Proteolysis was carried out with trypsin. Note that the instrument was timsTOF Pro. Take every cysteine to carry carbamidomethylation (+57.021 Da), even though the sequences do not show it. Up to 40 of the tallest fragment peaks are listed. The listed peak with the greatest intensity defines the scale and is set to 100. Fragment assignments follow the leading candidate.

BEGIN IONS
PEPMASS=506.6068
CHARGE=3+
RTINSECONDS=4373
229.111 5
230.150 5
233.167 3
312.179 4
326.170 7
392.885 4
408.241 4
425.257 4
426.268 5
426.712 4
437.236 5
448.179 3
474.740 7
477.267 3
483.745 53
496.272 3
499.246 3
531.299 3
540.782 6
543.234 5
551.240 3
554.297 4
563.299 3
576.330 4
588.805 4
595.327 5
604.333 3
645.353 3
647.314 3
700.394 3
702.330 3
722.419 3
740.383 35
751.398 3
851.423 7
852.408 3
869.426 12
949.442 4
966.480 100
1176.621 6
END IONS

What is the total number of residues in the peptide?
12 residues long.

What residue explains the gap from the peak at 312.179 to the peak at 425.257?
The interval measures 113.078 and matches leucine or isoleucine (L/I), residue mass 113.084.

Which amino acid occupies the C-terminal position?
It is arginine (R).

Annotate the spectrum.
{"y2": 312.179, "y3": 425.257, "y4": 554.297, "y5": 740.383, "y6": 869.426, "y7": 966.480, "y7 2+": 483.745, "y9": 1176.621, "y9 2+": 588.805, "y10 2+": 645.353, "y3-NH3": 408.241, "y6-H2O": 851.423, "y6-NH3": 852.408, "y7-NH3": 949.442, "y7-H2O 2+": 474.740, "DIP internal": 326.170, "PIPE internal": 437.236}

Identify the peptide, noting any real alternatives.
1) LDIPIPEWELHR - 0.99

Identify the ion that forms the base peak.
m/z 966.480 = y7; the last 7 residues (PEWELHR), charge 1+.

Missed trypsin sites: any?
No site was missed.